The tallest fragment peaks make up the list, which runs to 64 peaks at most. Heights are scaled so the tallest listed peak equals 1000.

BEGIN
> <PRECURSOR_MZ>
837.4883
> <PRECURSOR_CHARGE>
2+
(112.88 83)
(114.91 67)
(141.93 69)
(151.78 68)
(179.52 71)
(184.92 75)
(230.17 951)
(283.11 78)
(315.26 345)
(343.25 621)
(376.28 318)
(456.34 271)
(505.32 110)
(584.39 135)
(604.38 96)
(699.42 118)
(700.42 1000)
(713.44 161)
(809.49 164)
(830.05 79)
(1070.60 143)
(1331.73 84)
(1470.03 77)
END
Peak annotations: 376.28 = y1, 505.32 = y2, 604.38 = y3, 1331.73 = y9, 343.25 = b1, 456.34 = b2, 584.39 = b3, 713.44 = b4, 1070.60 = b7, 809.49 = b5-NH3, 315.26 = a1, 230.17 = intact tag
Match: (+229.16)-LIQELEDVEK(+229.16)
Conf.: confident
Calculated monoisotopic mass: 1672.9653 Da
Share of listed intensity explained: 66%
Backbone bonds with an ion: 7 of 9
From protein: Beclin-1 (BECN1, Q14457)
Residues: 194-203

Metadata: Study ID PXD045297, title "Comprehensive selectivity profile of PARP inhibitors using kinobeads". Biological source: Homo sapiens. Experimental condition: material: lysate mix of HEK293, K-562, HepG2 cells and placenta; method: kinobeads pull-down, TMT labelled. Digestion protease: trypsin.